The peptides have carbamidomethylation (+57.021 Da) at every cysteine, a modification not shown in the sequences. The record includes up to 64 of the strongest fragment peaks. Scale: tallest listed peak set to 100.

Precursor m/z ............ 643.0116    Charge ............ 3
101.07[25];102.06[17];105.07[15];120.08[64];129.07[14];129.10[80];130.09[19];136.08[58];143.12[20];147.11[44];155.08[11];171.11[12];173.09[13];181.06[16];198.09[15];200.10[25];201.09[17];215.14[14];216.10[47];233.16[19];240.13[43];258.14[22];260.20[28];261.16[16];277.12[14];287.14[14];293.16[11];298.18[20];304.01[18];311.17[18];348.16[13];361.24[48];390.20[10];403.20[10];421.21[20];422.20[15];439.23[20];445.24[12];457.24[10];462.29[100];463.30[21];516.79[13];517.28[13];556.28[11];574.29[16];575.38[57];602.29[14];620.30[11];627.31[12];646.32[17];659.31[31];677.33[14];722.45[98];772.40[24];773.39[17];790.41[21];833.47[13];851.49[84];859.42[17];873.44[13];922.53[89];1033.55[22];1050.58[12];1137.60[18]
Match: EKAQYGLSQAEFITTLK (99%)
Modifications: none
Molecular formula: C87H139N21O28
Calculated monoisotopic mass: 1926.0098 Da
Precursor mass error: +1.6 ppm
Matched intensity: 82%
Bonds covered: 14 of 16
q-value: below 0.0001
Measured neutral mass: 1926.013 Da
Stretches of unproven order: E1-K2, A3-Q4
Assignments:
* 101.07 = Q immonium
* 102.06 = a1
* 120.08 = F immonium
* 129.10 = y1-H2O
* 130.09 = y1-NH3
* 136.08 = Y immonium
* 143.12 = int GL-CO
* 147.11 = y1
* 171.11 = int GL
* 173.09 = int AE-CO
* 198.09 = int SQ-H2O
* 200.10 = int AQ
* 201.09 = int AE
* 215.14 = int IT
* 216.10 = int SQ
* 233.16 = int FI-CO
* 240.13 = b2-H2O
* 258.14 = b2
* 260.20 = y2
* 261.16 = int FI
* 277.12 = int EF
* 287.14 = int SQA
* 311.17 = b3-H2O
* 348.16 = int AEF
* 361.24 = y3
* 390.20 = int EFI
* 421.21 = int YGLS
* 457.24 = b4
* 462.29 = y4
* 516.79 = y9-H2O++
* 517.28 = y9-NH3++
* 575.38 = y5
* 602.29 = b5-H2O
* 620.30 = b5
* 659.31 = b6-H2O
* 677.33 = b6
* 722.45 = y6
* 772.40 = b7-H2O
* 773.39 = b7-NH3
* 790.41 = b7
* 851.49 = y7
* 922.53 = y8
* 1033.55 = y9-NH3
* 1050.58 = y9

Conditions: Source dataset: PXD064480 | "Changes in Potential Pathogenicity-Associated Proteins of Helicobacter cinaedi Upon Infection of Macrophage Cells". Sampled organism(s): Helicobacter cinaedi CCUG 18818 = ATCC BAA-847. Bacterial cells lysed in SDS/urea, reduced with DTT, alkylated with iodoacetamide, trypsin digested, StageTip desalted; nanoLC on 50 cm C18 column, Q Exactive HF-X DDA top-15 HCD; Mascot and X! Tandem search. Sample details: strain: ATCC BAA-847. Proteins were cut into peptides with trypsin.